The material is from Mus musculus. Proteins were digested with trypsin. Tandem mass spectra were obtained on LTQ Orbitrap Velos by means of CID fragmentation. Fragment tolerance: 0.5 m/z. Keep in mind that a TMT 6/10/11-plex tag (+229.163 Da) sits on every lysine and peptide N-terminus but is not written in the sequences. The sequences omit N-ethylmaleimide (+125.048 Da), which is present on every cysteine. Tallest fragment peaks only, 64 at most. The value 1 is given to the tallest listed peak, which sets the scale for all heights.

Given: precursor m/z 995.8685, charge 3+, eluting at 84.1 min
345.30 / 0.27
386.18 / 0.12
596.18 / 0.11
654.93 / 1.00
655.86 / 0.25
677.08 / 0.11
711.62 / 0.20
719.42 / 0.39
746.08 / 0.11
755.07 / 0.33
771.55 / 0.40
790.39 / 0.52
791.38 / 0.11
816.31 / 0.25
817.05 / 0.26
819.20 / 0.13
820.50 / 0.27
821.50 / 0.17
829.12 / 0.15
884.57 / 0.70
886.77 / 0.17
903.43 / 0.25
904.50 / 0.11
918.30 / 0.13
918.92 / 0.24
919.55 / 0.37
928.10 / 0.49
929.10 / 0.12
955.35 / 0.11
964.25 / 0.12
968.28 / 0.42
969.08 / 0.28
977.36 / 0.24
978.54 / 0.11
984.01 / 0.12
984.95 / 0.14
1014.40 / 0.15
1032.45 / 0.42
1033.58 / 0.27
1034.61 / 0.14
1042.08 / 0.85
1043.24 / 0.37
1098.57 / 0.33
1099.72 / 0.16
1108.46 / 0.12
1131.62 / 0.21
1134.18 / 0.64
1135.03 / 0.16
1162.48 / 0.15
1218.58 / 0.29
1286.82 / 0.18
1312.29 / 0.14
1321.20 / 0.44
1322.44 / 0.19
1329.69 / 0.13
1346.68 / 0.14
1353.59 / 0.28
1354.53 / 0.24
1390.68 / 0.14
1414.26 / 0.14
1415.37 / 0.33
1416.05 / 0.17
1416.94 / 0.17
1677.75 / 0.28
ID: ALKPPCDLSMQSVEIAGTTDGIR
Probability: 99%
PTMs: only the fixed ones
Chemical formula: C123[13C]8H219N31[15N]2O41S2
Mass error: +4.0 ppm
Matched intensity: 62%
Protein match: Long-chain-fatty-acid--CoA ligase 1 (Acsl1, P41216)
Species: Mus musculus
Neutral mass: 2984.584 Da
Stretches of unproven order: A1-L2, P4-D7, T18-D20, G21-R23
Interpreted peaks: 345.30 is y3, 719.42 is y7, 790.39 is y8, 903.43 is y9, 1032.45 is y10, 1131.62 is y11, 1218.58 is y12, 1346.68 is y13, 1677.75 is y16, 1108.46 is y20++, 1286.82 is y21++, 771.55 is b3, 654.93 is b7++, 711.62 is b8++, 755.07 is b9++, 820.50 is b10++, 884.57 is b11++, 928.10 is b12++, 977.36 is b13++, 1042.08 is b14++, 1098.57 is b15++, 1134.18 is b16++, 1162.48 is b17++, 1321.20 is b20++, 1014.40 is y10-H2O, 918.92 is b12-H2O++, 1312.29 is b20-H2O++, 386.18 is a2 or b3++, 791.38 is y8 M+1, 904.50 is y9 M+1, 1033.58 is y10 M+1